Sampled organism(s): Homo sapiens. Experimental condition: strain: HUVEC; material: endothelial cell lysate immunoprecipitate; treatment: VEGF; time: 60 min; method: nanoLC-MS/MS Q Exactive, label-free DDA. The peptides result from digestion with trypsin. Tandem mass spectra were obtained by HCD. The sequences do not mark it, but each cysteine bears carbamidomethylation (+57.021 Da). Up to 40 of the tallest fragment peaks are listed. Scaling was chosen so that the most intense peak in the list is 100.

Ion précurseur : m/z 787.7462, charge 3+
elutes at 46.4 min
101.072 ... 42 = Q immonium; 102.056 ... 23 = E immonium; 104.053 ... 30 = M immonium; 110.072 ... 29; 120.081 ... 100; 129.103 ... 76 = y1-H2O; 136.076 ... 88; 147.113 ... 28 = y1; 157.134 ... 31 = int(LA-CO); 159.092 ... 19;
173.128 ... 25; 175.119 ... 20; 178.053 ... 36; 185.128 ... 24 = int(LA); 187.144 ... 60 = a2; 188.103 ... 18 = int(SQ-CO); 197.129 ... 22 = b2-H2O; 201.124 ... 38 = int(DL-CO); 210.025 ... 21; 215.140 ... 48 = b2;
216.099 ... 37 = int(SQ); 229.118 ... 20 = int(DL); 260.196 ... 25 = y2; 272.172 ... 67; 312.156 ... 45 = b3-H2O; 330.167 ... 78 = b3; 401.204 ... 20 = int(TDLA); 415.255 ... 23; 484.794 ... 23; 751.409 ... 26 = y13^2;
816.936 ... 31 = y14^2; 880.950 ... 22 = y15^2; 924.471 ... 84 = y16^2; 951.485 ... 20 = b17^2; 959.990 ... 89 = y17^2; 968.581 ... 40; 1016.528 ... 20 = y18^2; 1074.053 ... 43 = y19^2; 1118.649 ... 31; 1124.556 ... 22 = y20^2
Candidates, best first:
- LTDLASQMAEMQLAELRAEIK, 99%
Elemental formula: C100H173N27O34S2
Explained intensity: 66%
Cleavages seen: 11 of 20
Protein: SPATS2-like protein (SPATS2L, Q9NUQ6)